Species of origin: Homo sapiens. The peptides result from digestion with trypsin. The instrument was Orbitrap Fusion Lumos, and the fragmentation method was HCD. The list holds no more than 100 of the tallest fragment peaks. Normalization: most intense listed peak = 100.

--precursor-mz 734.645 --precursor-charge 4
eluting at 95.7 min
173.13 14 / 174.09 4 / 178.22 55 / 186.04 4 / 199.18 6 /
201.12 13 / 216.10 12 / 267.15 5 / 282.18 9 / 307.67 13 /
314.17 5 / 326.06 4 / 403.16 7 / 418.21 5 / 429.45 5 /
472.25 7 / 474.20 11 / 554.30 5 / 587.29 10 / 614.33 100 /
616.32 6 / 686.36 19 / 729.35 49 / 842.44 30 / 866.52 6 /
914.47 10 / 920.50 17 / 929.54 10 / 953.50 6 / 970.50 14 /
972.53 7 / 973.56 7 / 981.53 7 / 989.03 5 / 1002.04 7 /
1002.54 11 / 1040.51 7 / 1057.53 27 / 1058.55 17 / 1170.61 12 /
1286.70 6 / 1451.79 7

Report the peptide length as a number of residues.
Length: 26 residues.

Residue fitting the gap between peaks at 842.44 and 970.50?
Delta = 128.06; match: glutamine (Q) (residue mass 128.06).

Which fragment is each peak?
173.13 VT-CO internal, 201.12 VT internal, 216.10 SQ internal, 282.18 PAI internal, 307.67 y(5) 2+, 314.17 EAL internal, 403.16 b(4), 418.21 y(3), 472.25 TK(gg)Q internal, 474.20 b(5), 587.29 b(6), 614.33 y(5), 686.36 b(7), 729.35 y(6), 842.44 y(7), 914.47 b(9), 953.50 y(16)-NH3 2+, 970.50 y(8), 1002.54 y(17)-H2O 2+, 1040.51 y(9)-NH3, 1057.53 y(9), 1170.61 y(10), 1451.79 y(13)

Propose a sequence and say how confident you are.
AAMEALVVEVTK(gg)QPAIISQLDPVNER (confidence 99%)